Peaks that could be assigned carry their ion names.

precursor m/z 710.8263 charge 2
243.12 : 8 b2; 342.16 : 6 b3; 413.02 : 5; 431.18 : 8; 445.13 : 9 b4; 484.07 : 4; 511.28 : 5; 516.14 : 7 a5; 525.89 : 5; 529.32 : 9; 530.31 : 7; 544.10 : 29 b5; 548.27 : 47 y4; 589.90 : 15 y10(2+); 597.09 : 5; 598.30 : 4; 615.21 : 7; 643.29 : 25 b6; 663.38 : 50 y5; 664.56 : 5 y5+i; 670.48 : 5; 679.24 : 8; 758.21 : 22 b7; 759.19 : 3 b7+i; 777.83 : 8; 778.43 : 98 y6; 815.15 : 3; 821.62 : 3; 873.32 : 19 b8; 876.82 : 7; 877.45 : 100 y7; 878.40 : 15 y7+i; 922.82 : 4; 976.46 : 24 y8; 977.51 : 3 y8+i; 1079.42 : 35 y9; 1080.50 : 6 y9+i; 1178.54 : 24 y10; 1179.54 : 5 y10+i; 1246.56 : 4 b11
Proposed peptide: IEVCVVDDPM(+15.99)ER
Probability correct: 99%
Modifications: oxidation on M10; Molecular formula: C58H97N15O22S2; Monoisotopic mass: 1419.6374 Da; Mass error: +0.5 ppm; Share of listed intensity explained: 85%; From protein: Uncharacterized protein YurQ (yurQ, O32158); Location: 90-101; Order not shown by the fragments: I1-E2, P9-E11

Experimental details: Sample: Bacillus subtilis subsp. subtilis str. 168. The sample: strain: 168; material: cells; medium: LB; extract: anti-FLAG affinity pull-down, in-gel tryptic digest. The enzyme used for digestion was trypsin. For these measurements the instrument was Q Exactive Plus. Fragment tolerance: 0.5 m/z.